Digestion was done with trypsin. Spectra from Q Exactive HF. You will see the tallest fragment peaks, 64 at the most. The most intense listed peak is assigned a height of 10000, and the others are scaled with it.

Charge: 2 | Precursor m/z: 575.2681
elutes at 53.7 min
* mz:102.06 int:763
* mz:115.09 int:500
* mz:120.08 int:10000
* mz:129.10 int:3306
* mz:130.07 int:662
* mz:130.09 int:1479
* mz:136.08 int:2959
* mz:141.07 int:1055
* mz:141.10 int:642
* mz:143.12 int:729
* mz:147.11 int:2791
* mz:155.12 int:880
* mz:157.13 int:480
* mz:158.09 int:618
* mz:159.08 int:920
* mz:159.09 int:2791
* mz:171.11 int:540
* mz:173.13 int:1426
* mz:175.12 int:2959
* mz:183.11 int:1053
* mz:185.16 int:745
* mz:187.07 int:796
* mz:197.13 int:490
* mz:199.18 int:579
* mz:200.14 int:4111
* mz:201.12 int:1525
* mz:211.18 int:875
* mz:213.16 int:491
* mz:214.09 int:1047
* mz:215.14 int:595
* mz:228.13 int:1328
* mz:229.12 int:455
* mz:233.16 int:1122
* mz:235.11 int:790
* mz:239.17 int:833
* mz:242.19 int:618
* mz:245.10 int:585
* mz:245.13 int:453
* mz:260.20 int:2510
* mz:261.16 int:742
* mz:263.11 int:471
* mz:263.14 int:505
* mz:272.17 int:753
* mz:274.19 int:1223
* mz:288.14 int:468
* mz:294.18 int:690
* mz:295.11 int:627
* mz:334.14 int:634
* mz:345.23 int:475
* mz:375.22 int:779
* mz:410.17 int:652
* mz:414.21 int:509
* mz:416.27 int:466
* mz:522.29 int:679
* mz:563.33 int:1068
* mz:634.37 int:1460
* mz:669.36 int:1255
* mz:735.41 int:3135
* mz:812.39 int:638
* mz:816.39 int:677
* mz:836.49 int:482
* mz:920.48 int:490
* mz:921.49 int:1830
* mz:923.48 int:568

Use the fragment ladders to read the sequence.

Precursor neutral mass is 1148.522 Da (m/z 575.2681, charge state 2+).

y ladder from the C-terminus, baseline water + proton = 19.018:
y1 147.11: +128.09 = K
y2 260.20: +113.09 = L/I
y3 375.22: +115.02 = D
y4 522.29: +147.07 = F
y5 669.36: +147.07 = F
y6 816.39: +147.03 = M(+15.99)
Gap from the last y ion to MH+: 333.14 = a mass that would fit F + W

Stepping through the b ions from the N-terminus, beginning from a proton (1.007):
b? 187.07: +186.06 = a mass that would fit W, or A + D, or E + G
b? 334.14: +147.07 = F

Together the steps give <186.06>FM(ox)FFDLK, with each open stretch written as its mass. Read L as L or I.

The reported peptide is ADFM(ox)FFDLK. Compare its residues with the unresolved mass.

The gap of 186.06 is AD, calculated 186.064.
Whole peptide: calculated 1148.521 Da, measured 1148.522.

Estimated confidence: 0.99
Marked peaks:
| m/z | ion |
|---|---|
| 120.08 | immonium F |
| 129.10 | y1-H2O |
| 130.09 | y1-NH3 |
| 147.11 | y1 |
| 159.08 | a2 |
| 187.07 | b2 |
| 242.19 | y2-H2O |
| 260.20 | y2 |
| 334.14 | b3 |
| 375.22 | y3 |
| 522.29 | y4 |
| 669.36 | y5 |
| 816.39 | y6 |